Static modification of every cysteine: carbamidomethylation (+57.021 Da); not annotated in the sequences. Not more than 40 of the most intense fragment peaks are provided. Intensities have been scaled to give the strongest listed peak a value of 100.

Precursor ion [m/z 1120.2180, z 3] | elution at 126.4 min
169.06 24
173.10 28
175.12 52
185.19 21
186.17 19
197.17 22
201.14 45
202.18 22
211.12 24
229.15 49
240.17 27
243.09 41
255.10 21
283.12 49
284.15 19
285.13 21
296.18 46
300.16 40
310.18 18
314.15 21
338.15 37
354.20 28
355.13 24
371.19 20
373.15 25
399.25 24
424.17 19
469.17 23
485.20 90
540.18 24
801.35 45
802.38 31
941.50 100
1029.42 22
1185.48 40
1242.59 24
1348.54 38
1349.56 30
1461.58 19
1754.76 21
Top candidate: ANGGVAEMDKINQQKAELLYGVIDNSDFYR, probability 0.90
Error: +0.7 ppm
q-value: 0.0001
Source protein: Phosphoserine aminotransferase (serC, Q8XEA7)
Precursor neutral mass: 3357.632 Da
Order not fixed by the main ion series: A1-G3, A6-L18, G21-V22, I23-D24, N25-D27
Assignments:
| m/z | ion |
|---|---|
| 169.06 | b2-NH3 |
| 175.12 | y1 |
| 243.09 | b3 |
| 283.12 | b4-NH3 |
| 300.16 | b4 |
| 338.15 | y2 |
| 371.19 | a5 |
| 399.25 | b5 |
| 485.20 | y3 |
| 801.35 | y6 |
| 1029.42 | y8 |
| 1185.48 | y10 |
| 1348.54 | y11 |
| 1349.56 | y11 M+1 |
| 1461.58 | y12 |

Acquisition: The sample comes from Escherichia coli. The sample: material: cells. The proteins underwent trypsin digestion. Mass spectrometer: Orbitrap Fusion Lumos. The fragment scans are low resolution (about ±0.5 m/z).